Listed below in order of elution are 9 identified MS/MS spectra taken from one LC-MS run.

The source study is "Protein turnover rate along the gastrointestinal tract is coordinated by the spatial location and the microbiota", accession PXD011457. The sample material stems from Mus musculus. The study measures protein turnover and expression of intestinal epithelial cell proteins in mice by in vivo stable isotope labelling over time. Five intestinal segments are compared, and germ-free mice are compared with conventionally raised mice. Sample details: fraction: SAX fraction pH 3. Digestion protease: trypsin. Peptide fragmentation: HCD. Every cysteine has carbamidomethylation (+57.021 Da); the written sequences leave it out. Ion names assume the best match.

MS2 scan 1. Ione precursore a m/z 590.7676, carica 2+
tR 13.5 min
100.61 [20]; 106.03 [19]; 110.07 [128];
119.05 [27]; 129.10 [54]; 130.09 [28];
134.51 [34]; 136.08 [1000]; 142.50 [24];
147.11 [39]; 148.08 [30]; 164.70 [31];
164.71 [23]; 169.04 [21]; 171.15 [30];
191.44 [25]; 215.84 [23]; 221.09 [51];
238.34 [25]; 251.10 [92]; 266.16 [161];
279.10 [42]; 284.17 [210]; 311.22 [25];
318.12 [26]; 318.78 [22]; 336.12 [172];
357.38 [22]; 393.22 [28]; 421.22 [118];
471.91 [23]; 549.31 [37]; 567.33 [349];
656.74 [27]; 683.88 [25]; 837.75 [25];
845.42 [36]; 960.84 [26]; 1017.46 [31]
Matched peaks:
110.07	imm. H
129.10	y1-H2O
130.09	y1-NH3
136.08	imm. Y
147.11	y1
221.09	b2
251.10	int DY-CO
266.16	y2-H2O
279.10	int DY
284.17	y2
336.12	b3
421.22	int PSVH
549.31	y5-H2O
567.33	y5
845.42	y7
1017.46	y9
First choice: YGDYDPSVHK
Confidence: 0.99

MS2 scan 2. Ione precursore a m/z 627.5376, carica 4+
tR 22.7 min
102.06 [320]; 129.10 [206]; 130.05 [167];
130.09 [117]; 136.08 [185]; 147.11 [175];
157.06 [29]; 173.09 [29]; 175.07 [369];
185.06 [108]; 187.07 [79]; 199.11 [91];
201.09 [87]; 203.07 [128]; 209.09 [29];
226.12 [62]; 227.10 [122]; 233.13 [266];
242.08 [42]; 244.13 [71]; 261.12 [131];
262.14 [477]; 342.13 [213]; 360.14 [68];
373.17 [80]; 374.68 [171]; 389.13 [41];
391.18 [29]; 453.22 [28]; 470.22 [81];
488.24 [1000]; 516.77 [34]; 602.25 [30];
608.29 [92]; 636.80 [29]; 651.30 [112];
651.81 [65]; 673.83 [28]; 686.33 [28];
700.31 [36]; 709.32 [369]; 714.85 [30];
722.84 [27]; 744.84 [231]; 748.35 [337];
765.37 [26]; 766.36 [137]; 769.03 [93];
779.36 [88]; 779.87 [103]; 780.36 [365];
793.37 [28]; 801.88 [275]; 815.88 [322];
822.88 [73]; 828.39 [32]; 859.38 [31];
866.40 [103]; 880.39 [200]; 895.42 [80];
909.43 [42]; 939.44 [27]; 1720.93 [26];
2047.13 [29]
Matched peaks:
102.06	imm. E
129.10	y1-H2O
130.09	y1-NH3
136.08	imm. Y
147.11	y1
173.09	int AE-CO
175.07	a2
185.06	b2-H2O
187.07	int GE
199.11	int EP-CO
201.09	int AE
203.07	b2
209.09	int EP-H2O
227.10	int EP
233.13	int PY-CO
242.08	b3-H2O
244.13	y2-H2O
261.12	int PY
262.14	y2
342.13	int PED
373.17	y3-H2O
374.68	y6^2+
389.13	b4
391.18	y3
470.22	y4-H2O
488.24	y4
602.25	int PYPED
651.30	y5
651.81	b13^2+
700.31	b14-H2O^2+
709.32	b14^2+
744.84	b15^2+
748.35	y6
769.03	y22^3+
780.36	b16^2+
815.88	b17^2+
859.38	y7-H2O
880.39	b18^2+
First choice: DSGEVSSREGRAADAAAEPYPEDK
Confidence: 0.99

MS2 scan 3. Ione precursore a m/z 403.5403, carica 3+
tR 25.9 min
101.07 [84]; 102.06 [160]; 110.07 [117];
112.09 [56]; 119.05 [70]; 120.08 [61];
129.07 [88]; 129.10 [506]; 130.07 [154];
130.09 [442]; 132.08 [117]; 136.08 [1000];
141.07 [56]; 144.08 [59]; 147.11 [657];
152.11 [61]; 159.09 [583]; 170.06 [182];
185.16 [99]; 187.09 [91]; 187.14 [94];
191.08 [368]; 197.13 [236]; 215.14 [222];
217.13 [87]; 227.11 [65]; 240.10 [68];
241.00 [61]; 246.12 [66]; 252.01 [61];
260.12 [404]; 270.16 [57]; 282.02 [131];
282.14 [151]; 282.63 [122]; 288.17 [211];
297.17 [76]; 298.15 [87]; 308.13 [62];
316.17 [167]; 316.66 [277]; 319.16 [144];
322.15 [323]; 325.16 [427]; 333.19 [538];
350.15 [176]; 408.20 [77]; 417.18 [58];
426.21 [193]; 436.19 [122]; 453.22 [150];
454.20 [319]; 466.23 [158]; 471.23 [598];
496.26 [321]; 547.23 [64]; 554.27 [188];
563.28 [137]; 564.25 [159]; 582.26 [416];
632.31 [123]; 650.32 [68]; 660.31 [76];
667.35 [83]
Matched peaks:
101.07	imm. Q
102.06	a1
112.09	imm. R-NH3
129.10	y1-H2O
130.09	y1-NH3
136.08	imm. Y
147.11	y1
159.09	imm. W
316.17	y2-NH3
325.16	b3-H2O
333.19	y2
454.20	b4-H2O
471.23	int GREQ
496.26	y3
582.26	b5-H2O
First choice: EGREQLYWK
Confidence: 0.90

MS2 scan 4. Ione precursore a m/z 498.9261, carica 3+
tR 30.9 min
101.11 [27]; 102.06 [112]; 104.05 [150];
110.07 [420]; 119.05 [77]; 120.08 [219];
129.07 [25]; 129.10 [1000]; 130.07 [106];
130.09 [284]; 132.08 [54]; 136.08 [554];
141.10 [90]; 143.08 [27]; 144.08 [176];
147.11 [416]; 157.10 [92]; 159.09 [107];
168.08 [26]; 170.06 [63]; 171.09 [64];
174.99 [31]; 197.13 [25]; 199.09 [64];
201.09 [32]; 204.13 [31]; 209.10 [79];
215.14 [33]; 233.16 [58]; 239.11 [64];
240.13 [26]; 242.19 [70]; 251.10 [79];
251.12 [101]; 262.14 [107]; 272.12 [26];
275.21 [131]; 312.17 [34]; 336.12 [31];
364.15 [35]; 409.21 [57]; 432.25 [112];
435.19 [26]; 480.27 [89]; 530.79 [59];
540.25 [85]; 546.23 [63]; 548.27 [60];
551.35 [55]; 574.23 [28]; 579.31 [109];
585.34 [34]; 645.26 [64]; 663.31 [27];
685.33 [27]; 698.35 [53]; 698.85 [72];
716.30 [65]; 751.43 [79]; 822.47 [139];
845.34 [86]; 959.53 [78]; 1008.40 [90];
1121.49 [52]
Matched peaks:
101.11	imm. K
102.06	imm. E
110.07	imm. H
129.10	a2
130.09	y1-NH3
136.08	imm. Y
143.08	int AA
147.11	y1
157.10	b2
201.09	int AE
209.10	int HA
239.11	int TH
242.19	int LK
272.12	b3
275.21	y2
336.12	int GDY
364.15	int AEY
435.19	b4
480.27	y8^2+
530.79	y9^2+
551.35	y4
698.35	y12^2+
698.85	y12^2+ M+1
751.43	y6
822.47	y7
959.53	y8
First choice: VGDYTHAAEYLKK
Confidence: 0.99

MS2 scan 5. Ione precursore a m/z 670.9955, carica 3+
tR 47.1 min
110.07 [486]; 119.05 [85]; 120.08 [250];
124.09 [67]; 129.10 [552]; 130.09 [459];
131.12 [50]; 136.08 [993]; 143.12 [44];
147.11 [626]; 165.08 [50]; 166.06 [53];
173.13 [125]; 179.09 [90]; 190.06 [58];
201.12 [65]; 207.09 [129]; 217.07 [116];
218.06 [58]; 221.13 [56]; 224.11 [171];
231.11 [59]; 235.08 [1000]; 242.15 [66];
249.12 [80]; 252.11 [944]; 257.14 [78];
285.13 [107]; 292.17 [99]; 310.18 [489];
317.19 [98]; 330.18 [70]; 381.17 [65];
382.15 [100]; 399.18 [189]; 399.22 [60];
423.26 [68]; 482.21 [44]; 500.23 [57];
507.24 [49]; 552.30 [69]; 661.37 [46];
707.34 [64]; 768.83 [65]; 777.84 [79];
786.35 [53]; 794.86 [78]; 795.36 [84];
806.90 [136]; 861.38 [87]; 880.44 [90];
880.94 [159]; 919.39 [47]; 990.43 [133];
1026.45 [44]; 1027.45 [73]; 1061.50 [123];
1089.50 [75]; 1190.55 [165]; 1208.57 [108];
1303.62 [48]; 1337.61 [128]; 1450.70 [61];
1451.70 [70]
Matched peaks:
110.07	imm. H
120.08	imm. F
129.10	y1-H2O
130.09	y1-NH3
136.08	imm. Y
147.11	y1
173.13	int TV-CO
201.12	int TV
221.13	int FT-CO
224.11	a2
231.11	int FT-H2O
235.08	b2-NH3
249.12	int FT
252.11	b2
257.14	int HF-CO
285.13	int HF
292.17	y2-H2O
310.18	y2
381.17	b3-H2O
382.15	b3-NH3
399.18	b3
423.26	y3
482.21	b4-H2O
500.23	b4
552.30	y4
786.35	b13-NH3^2+
794.86	b13^2+
795.36	b13^2+ M+1
806.90	y13^2+
880.44	y14^2+
880.94	y14^2+ M+1
First choice: NHFTVAQNERFDEIYK
Confidence: 0.90

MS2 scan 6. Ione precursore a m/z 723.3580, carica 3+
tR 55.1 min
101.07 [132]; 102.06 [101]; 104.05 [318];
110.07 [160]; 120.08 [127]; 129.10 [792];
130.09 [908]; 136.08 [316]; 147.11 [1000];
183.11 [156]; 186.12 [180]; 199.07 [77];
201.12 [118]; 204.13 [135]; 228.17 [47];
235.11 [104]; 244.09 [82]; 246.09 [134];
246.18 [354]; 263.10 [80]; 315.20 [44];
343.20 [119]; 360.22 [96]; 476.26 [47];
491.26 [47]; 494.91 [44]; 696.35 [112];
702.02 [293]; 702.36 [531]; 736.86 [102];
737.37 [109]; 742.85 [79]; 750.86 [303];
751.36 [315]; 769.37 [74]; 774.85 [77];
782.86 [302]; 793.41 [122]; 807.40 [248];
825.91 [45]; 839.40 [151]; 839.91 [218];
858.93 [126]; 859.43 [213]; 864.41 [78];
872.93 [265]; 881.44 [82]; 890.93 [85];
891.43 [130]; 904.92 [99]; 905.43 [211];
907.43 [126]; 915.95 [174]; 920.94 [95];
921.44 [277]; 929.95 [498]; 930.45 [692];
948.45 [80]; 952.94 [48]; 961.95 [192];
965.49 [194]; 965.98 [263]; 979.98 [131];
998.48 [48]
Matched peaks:
101.07	a1
102.06	imm. E
104.05	imm. M
129.10	y1-H2O
130.09	y1-NH3
136.08	imm. Y
147.11	y1
228.17	y2-H2O
244.09	b2
246.18	y2
343.20	y3-NH3
360.22	y3
491.26	y4
702.02	prec-CH4SO^3+
702.36	prec-CH4SO^3+ M+1
782.86	b12^2+
839.40	b13^2+
839.91	b13^2+ M+1
904.92	b14^2+
905.43	b14^2+ M+1
952.94	b15-H2O^2+
961.95	b15^2+
998.48	b8-NH3
First choice: QDM[+15.9949]ARQLREYQELMNVK
Confidence: 0.90

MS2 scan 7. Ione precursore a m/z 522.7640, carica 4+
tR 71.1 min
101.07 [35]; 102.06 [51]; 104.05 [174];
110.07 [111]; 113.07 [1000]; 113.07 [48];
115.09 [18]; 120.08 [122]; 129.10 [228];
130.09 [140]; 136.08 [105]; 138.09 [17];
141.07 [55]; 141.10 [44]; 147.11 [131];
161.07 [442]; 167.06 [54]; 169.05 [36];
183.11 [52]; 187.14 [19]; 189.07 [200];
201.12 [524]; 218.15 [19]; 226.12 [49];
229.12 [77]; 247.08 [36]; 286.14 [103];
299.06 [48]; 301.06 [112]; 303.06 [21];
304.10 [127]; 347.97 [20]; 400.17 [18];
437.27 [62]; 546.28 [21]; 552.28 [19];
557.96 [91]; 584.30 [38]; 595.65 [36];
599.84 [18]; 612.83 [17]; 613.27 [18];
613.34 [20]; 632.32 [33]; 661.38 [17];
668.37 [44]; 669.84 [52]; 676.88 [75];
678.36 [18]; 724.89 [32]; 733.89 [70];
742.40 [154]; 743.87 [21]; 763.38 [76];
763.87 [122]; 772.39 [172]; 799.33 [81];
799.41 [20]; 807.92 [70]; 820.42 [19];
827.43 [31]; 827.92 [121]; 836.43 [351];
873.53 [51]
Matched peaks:
104.05	imm. M
110.07	imm. H
129.10	y1-H2O
130.09	y1-NH3
147.11	y1
161.07	a2
189.07	b2
201.12	int DL-CO
229.12	int DL
247.08	int MD
286.14	int DLG
304.10	b3
437.27	y7^2+
557.96	y14^3+
595.65	y15^3+
599.84	y10-NH3^2+
661.38	y5
668.37	y11-NH3^2+
676.88	y11^2+
733.89	y12-NH3^2+
742.40	y12^2+
799.41	y13-NH3^2+
807.92	y13^2+
827.43	y14-H2O^2+
827.92	y14-NH3^2+
836.43	y14^2+
873.53	y7
First choice: GMDLGMMHRADVIRLMNK
Confidence: 0.99

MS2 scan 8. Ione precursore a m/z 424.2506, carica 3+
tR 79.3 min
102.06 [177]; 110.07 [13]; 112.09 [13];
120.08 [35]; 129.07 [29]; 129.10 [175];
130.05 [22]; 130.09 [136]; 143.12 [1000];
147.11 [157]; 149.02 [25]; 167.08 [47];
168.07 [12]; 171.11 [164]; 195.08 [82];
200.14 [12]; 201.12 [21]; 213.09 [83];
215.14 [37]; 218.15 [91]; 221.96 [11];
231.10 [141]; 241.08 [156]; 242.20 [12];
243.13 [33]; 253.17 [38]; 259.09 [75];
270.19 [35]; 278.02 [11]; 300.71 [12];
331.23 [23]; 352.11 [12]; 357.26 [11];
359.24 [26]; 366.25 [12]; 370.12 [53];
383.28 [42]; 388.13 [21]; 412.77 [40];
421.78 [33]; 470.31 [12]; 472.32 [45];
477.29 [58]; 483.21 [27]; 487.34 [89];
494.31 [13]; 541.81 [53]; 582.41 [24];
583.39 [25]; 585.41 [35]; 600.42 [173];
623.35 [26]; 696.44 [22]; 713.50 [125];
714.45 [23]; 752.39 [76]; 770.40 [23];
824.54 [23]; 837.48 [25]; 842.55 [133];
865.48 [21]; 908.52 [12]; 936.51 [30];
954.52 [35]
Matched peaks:
102.06	imm. E
112.09	imm. R-NH3
129.10	y1-H2O
130.09	y1-NH3
143.12	a2
147.11	y1
171.11	b2
200.14	y2-H2O
201.12	y2-NH3
215.14	int LE-CO
218.15	y2
231.10	int EE-CO
241.08	int EE-H2O
242.20	int LR-CO
243.13	int LE
259.09	int EE
270.19	int LR
300.71	y5^2+
331.23	y3
357.26	y6^2+
370.12	int EEE-H2O
383.28	int LLR
388.13	int EEE
412.77	y7-H2O^2+
421.78	y7^2+
470.31	y4-NH3
477.29	y8-H2O^2+
487.34	y4
541.81	y9-H2O^2+
583.39	y5-NH3
600.42	y5
713.50	y6
824.54	y7-H2O
842.55	y7
First choice: GLEEELLRIAK
Confidence: 0.99

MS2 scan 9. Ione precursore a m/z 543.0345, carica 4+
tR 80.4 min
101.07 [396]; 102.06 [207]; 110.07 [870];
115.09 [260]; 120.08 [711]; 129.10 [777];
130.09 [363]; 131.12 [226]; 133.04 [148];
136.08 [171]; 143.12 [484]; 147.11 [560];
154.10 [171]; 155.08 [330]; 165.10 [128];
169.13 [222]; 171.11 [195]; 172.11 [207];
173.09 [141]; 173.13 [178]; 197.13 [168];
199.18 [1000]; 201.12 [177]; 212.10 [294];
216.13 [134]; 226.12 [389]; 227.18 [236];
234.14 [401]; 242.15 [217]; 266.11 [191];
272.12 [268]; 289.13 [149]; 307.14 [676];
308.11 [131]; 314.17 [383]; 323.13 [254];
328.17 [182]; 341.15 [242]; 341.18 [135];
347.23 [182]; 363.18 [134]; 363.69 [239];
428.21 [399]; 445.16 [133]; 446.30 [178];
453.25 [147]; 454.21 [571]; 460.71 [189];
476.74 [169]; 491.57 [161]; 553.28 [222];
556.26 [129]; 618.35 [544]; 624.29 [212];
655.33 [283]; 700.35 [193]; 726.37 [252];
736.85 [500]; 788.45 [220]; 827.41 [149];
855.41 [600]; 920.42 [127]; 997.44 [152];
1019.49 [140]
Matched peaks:
101.07	imm. Q
110.07	imm. H
120.08	imm. F
129.10	y1-H2O
130.09	y1-NH3
133.04	imm. C(cam)
147.11	y1
199.18	a2
227.18	b2
289.13	y2-H2O
307.14	y2
363.18	int PQH
445.16	int CHF
454.21	y3
491.57	y11^3+
553.28	y4
624.29	y9^2+
700.35	y5
736.85	y11^2+
997.44	y7
First choice: ILQATGLPQHLCHFVFCK
Confidence: 0.99